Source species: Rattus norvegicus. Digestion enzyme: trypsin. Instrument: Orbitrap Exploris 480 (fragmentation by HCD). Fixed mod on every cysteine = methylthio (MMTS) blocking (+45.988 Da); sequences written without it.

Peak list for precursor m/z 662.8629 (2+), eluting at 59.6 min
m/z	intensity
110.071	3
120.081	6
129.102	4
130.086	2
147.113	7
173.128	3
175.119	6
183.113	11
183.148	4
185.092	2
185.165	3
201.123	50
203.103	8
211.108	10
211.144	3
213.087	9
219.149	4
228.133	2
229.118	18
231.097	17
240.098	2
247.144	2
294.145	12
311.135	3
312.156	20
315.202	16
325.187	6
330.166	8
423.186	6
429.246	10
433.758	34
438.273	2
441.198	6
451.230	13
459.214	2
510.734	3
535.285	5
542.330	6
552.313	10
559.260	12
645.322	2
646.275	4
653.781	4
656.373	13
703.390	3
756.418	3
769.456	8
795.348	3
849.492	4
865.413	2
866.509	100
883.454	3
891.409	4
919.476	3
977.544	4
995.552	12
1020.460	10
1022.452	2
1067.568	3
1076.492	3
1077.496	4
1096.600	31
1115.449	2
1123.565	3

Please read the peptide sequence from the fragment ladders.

The neutral mass is 1323.711 Da for the 2+ precursor at m/z 662.8629.

y series read C-terminus first; origin at water plus a proton (19.018):
y1 147.113: +128.095 = K
y3 315.202: +168.089 = a gap consistent with A + P
y4 429.246: +114.044 = N
y5 542.330: +113.084 = L/I
y6 656.373: +114.043 = N
y7 769.456: +113.083 = L/I
y8 866.509: +97.053 = P
y9 995.552: +129.043 = E
y10 1096.600: +101.048 = T
The gap from the last y ion to the whole peptide (MH+) is 228.12, which corresponds to a gap consistent with D + L/I, or E + V

The b series goes from the N-terminus, and its starting value is a proton (1.007):
b2 229.118: +228.111 = a gap consistent with D + L/I, or E + V, or M + P
b3 330.166: +101.048 = T
b4 459.214: +129.048 = E

Result: {228.111}TEPLNLN{168.089}K, incomplete where a mass is shown. L is written for L/I.

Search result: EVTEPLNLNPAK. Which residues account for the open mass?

EV accounts for the 228.111 gap (calc. 228.111).
PA accounts for the 168.089 gap (calc. 168.090).
Peptide mass: 1323.703 Da (calculated).

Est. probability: 99%
Peak labels: 129.102 is y1-H2O, 130.086 is y1-NH3, 147.113 is y1, 183.148 is int(PL-CO), 201.123 is a2, 203.103 is int(TE-CO), 211.108 is b2-H2O, 211.144 is int(PL), 213.087 is int(TE-H2O), 228.133 is int(LN), 229.118 is b2, 231.097 is int(TE), 312.156 is b3-H2O, 315.202 is y3, 325.187 is int(PLN), 330.166 is b3, 429.246 is y4, 433.758 is y8^2, 438.273 is int(PLNL), 441.198 is b4-H2O, 459.214 is b4, 542.330 is y5, 552.313 is int(PLNLN), 656.373 is y6, 769.456 is y7, 866.509 is y8, 977.544 is y9-H2O, 995.552 is y9, 1096.600 is y10